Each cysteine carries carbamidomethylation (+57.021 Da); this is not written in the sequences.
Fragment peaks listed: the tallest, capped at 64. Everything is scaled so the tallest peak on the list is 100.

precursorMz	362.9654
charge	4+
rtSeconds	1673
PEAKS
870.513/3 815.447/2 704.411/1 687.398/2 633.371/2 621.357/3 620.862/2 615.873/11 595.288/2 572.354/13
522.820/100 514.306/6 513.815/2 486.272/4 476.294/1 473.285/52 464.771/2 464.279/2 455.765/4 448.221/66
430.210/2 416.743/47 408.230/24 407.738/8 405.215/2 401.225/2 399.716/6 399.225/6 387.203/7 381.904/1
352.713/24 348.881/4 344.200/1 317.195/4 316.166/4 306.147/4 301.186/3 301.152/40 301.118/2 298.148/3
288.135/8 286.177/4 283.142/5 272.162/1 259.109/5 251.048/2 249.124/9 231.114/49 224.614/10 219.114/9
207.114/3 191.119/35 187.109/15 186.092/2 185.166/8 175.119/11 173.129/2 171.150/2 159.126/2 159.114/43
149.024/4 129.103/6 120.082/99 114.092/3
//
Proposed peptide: AFSVVIQASKSRR
Posterior probability: 0.99
Monoisotopic mass: 1447.8259 Da
Precursor mass error: +4.5 ppm
Share of listed intensity explained: 67%
Bonds covered: 8 of 12
Protein: snRNA-activating protein complex subunit 1 (SNAPC1, Q16533)
Location: 269-281
Measured neutral mass: 1447.832 Da
Order not shown by the fragments: A1-F2, S9-R12
Ion assignments: 522.820: y9^2; 120.082: immonium F; 473.285: y8^2; 416.743: y7^2; 159.114: int(SV-CO); 191.119: a2; 408.230: y7-NH3^2; 352.713: y6^2; 187.109: int(SV); 572.354: y10^2; 175.119: y1; 615.873: y11^2; 219.114: b2; 288.135: b3-H2O; 407.738: y7-H2O^2; 387.203: b4-H2O; 514.306: y9-NH3^2; 317.195: y5^2; 306.147: b3; 286.177: int(SVV); 486.272: b5-H2O; 348.881: y9^3; 401.225: y3-NH3; 464.279: y8-H2O^2; 464.771: y8-NH3^2; 513.815: y9-H2O^2; 687.398: y6-NH3; 405.215: b4; 815.447: y7-NH3; 381.904: y10^3; 344.200: y6-NH3^2

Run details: The biological material was derived from Homo sapiens. Digest: trypsin. MS/MS fragmentation: HCD.